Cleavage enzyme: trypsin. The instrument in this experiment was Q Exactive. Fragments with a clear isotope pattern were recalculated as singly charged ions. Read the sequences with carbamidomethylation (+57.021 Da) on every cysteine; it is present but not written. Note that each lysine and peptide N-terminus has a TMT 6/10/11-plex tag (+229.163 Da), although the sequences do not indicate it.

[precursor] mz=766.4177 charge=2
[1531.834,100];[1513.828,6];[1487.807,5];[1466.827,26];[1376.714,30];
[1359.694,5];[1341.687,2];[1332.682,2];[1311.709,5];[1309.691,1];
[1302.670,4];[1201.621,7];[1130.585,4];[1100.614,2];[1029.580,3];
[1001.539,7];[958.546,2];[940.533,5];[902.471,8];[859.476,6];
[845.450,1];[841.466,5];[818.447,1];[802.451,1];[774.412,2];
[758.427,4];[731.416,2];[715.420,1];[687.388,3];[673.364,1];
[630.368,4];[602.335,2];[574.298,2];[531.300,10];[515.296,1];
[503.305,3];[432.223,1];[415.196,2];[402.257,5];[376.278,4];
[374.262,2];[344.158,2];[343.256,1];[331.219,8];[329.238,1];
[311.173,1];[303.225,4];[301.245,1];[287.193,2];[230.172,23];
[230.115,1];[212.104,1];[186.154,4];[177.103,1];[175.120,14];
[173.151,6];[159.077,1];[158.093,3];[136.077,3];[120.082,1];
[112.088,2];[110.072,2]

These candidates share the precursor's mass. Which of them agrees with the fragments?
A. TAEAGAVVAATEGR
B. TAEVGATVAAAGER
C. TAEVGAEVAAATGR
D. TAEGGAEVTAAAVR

B
Count the b and y ions that match: 9 for A, 20 for B, 13 for C and 7 for D.

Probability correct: 0.99
Peak assignments: p at 1531.83; tag ion at 230.17; y1 at 175.12; b3 at 531.30; y10 at 902.47; b1 at 331.22; y11 at 1001.54; y13 at 1201.62; b7 at 859.48; b2 at 402.26; b8-H2O at 940.53; b7-H2O at 841.47; b4 at 630.37; a1 at 303.23; b6 at 758.43; y12 at 1130.59; b5 at 687.39; y1-NH3 at 158.09; b9 at 1029.58; a3 at 503.31; b8 at 958.55; y4-NH3 at 415.20; y8 at 774.41; b10 at 1100.61; immonium R-NH3 at 112.09; a2 at 374.26; y3-NH3 at 344.16; y6 at 574.30; y4 at 432.22; y9 at 845.45; GAT internal at 230.12; y7 at 673.36; GAT-H2O internal at 212.10